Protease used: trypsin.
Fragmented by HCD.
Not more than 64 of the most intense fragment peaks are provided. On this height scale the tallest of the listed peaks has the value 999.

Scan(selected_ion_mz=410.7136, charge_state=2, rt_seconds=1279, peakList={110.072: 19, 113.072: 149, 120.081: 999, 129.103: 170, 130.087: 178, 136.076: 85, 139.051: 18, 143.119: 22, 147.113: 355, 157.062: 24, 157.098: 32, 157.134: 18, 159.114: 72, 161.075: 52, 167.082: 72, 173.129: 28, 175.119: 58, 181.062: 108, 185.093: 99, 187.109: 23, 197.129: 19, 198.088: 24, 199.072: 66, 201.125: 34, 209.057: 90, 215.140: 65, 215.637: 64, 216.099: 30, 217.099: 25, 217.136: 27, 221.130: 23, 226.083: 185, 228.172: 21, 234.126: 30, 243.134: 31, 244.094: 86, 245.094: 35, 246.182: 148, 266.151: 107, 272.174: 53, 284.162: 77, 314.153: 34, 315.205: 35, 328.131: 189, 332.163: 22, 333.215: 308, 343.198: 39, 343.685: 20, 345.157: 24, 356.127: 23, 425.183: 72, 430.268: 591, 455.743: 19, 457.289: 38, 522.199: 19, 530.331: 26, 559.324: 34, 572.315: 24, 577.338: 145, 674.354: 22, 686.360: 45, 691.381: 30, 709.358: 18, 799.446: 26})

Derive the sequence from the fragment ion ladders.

In neutral form, the 2+ precursor at m/z 410.7136 has a mass of 819.413 Da.

In the y series, reading runs from the C-terminus and begins at water plus a proton (19.018):
y1 147.113: +128.095 = K
y2 246.182: +99.069 = V
y3 333.215: +87.033 = S
y4 430.268: +97.053 = P
y5 577.338: +147.070 = F
y6 691.381: +114.043 = N
Delta (MH+ - last y): 129.04 = E

For the matched peptide, ENFPSVK, the calculated mass is 819.413 Da.

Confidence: 0.99
Fragment annotation: 147.113 [y1] | 246.182 [y2] | 333.215 [y3] | 430.268 [y4] | 215.637 [y4^2+] | 577.338 [y5] | 691.381 [y6] | 244.094 [b2] | 129.103 [y1-H2O] | 130.087 [y1-NH3] | 228.172 [y2-H2O] | 315.205 [y3-H2O] | 559.324 [y5-H2O] | 674.354 [y6-NH3] | 226.083 [b2-H2O] | 216.099 [a2] | 157.098 [PS-CO internal] | 159.114 [SV-CO internal] | 167.082 [PS-H2O internal] | 185.093 [PS internal] | 187.109 [SV internal] | 266.151 [PSV-H2O internal] | 284.162 [PSV internal] | 314.153 [FPS-H2O internal] | 332.163 [FPS internal] | 120.081 [immonium F]